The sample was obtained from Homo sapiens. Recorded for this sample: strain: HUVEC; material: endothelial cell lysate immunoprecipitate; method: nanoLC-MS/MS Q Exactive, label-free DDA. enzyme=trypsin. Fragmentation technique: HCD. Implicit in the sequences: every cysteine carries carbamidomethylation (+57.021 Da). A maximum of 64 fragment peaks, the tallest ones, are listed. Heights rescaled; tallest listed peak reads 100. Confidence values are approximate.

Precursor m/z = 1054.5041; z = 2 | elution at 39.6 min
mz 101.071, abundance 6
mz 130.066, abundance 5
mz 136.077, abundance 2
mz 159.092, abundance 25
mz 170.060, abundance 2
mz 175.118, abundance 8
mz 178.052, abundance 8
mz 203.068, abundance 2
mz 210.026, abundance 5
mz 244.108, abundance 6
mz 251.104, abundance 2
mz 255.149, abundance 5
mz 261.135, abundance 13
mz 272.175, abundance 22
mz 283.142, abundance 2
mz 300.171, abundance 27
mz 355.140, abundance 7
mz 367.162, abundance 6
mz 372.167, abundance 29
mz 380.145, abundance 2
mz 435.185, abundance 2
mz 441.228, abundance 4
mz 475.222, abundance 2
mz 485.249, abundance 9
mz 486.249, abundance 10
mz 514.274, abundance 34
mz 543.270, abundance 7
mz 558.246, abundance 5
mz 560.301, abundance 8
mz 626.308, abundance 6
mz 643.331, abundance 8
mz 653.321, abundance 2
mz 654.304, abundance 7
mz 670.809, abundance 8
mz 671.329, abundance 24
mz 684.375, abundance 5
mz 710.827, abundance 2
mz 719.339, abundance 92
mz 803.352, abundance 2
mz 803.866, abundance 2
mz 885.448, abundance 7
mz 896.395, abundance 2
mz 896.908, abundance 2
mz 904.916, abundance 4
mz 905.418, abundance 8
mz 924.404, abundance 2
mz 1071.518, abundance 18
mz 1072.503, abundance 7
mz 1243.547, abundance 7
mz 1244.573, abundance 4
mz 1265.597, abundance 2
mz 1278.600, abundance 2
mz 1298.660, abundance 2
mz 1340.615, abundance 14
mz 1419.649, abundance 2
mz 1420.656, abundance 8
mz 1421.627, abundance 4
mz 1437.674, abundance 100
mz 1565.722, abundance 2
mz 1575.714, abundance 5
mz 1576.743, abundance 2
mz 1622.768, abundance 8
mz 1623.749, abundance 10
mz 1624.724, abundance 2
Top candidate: WLWGQPPGDGENSGLPNQR
Match probability: 99%
Modifications: none
Chemical formula: C93H134N28O29
Theoretical neutral mass: 2106.9872 Da
Error: +3.1 ppm
Intensity explained: 80%
Taxon: Homo sapiens
Observed mass: 2106.994 Da
Annotated peaks:
imm Q	101.071
imm W	159.092
y1	175.118
internal-WG	244.108
a2	272.175
internal-GQP	283.142
b2	300.171
internal-PPGD	367.162
internal-WGQ	372.167
internal-LWGQ	485.249
b3	486.249
y4	514.274
b4	543.270
a5	643.331
b5-H2O	653.321
b5-NH3	654.304
y13^2	670.809
b5	671.329
y6	684.375
y14-NH3^2	710.827
y14^2	719.339
y16-NH3^2	803.352
y8	885.448
y17-NH3^2	896.395
y17^2	904.916
b8-NH3	905.418
y10	1071.518
y12	1243.547
y13	1340.615
y14-H2O	1419.649
y14-NH3	1420.656
y14	1437.674
y15	1565.722
y16	1622.768